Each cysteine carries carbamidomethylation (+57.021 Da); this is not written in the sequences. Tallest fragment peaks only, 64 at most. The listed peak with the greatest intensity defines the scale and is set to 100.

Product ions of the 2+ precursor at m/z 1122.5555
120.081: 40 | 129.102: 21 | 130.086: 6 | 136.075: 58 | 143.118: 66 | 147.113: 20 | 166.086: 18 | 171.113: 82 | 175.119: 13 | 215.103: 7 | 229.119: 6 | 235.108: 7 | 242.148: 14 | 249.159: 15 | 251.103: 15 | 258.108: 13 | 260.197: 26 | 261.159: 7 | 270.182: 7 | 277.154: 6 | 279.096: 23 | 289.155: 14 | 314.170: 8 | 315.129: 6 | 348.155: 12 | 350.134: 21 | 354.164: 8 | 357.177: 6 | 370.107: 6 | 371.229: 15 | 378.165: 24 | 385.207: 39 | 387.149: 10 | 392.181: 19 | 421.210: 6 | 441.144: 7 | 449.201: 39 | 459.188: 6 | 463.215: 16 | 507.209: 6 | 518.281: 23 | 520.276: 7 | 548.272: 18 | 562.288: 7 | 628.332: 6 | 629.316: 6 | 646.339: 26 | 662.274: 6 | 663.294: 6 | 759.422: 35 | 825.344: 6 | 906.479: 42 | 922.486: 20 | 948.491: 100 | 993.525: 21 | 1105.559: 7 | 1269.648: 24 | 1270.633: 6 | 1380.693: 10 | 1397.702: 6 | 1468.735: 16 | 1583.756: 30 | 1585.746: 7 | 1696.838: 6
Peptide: AVVDYIDAQFEAYLQEELK (high, 99%)
PTMs: none | Molecular formula: C103H154N22O34 | Bonds covered: 15 of 18 | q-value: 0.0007 | Residues whose order the peaks leave open: A1-V2, F10-E11
Peak identities: y(1) +K at 147.113 | y(2) +L at 260.197 | y(4) +EE at 518.281 | y(5) +Q at 646.339 | y(6) +L at 759.422 | y(7) +Y at 922.486 | y(8) +A at 993.525 | y(10) +FE at 1269.648 | y(11) +Q at 1397.702 | y(12) +A at 1468.735 | y(13) +D at 1583.756 | y(14) +I at 1696.838 | b(2) +AV at 171.113 | b(3) +V at 270.182 | b(4) +D at 385.207 | b(5) +Y at 548.272 | y(1)-H2O at 129.102 | y(1)-NH3 at 130.086 | y(3)-H2O at 371.229 | y(5)-H2O at 628.332 | y(5)-NH3 at 629.316 | a(2) at 143.118 | a(5) at 520.276 | VD internal at 215.103 | ID internal at 229.119 | AY internal at 235.108 | LQ internal at 242.148 | YI-CO internal at 249.159 | DY-CO internal at 251.103 | QE internal at 258.108 | YI internal at 277.154 | DY internal at 279.096 | VVD internal at 314.170 | DAQ internal at 315.129 | FEA internal at 348.155 | VDY internal at 378.165 | QEE internal at 387.149 | DYI internal at 392.181 | YIDA internal at 463.215 | DYID internal at 507.209 | imm F at 120.081 | imm Y at 136.075

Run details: Species listed for the study: Spodoptera frugiperda and Trichoplusia ni. The enzyme used for digestion was trypsin. The peak lists were processed by MaxQuant, which moves fragments of known charge to their 1+ m/z.